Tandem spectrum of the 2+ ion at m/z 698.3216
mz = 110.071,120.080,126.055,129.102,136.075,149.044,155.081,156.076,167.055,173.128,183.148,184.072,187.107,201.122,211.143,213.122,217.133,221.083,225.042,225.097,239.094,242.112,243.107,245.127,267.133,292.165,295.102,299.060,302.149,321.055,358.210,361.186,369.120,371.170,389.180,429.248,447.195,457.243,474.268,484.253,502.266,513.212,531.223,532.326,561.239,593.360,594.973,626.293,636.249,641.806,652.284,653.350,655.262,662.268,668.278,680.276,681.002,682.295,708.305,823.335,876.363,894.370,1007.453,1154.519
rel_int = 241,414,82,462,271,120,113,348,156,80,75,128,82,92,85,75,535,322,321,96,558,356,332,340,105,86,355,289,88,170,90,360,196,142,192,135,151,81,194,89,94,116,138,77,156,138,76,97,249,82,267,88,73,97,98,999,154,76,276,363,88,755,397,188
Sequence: SGPFLADFNGFSH - 99%
PTMs: none; Chemical formula: C65H86N16O19; Calculated mass: 1394.6255 Da; Matched intensity: 42%; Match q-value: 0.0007; Species: Homo sapiens; Residues the ladder does not order: S1-G2, G10-F11
Explained peaks: 894.370: y_8 | 120.080: Imm-F | 1007.453: y_9 | 823.335: y_7 | 361.186: a_4 | 242.112: b_3 | 156.076: y_1 | 243.107: y_2 | 708.305: y_6 | 110.071: Imm-H | 474.268: a_5 | 389.180: b_4 | 1154.519: y_10 | 561.239: y_5 | 447.195: y_4 | 371.170: b_4-H2O | 429.248: internal PFLA | 626.293: y_11^2 | 225.097: y_2-H2O | 502.266: b_5 | 358.210: internal PFL | 484.253: b_5-H2O | 876.363: y_8-H2O | 302.149: internal GPF

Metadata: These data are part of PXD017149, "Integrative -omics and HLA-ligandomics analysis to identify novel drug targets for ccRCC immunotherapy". Sample from Homo sapiens. Sample conditions: material: tumor tissue; clinical group: clear cell renal cell carcinoma; extract: HLA class II peptides (Tü39 and L243 immunoprecipitation). The experiment did not involve protease digestion of the sample. Mass spectrometer LTQ Orbitrap, fragmentation HCD.